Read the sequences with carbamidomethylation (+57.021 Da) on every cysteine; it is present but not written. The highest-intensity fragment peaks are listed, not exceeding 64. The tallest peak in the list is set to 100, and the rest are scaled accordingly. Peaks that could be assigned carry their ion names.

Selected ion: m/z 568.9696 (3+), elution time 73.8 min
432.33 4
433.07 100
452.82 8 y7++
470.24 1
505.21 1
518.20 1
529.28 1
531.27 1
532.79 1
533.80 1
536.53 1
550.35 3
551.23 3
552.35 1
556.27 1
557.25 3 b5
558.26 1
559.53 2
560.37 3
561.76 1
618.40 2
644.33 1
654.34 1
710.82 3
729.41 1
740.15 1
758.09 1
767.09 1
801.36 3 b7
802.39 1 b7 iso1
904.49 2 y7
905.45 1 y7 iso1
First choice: VEQLSPFPYDLIQR
Confidence: fairly high, 90%
Modified residues: none
Share of listed intensity explained: 12%
Bonds covered: 2 of 13

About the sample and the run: Only two runs are present: one labelled as a control and one labelled 'PDSSalt', probably a salt treatment or a different sample type. Cleaved with trypsin. Fragmentation type: CID. The fragment scans are low resolution (about ±0.5 m/z).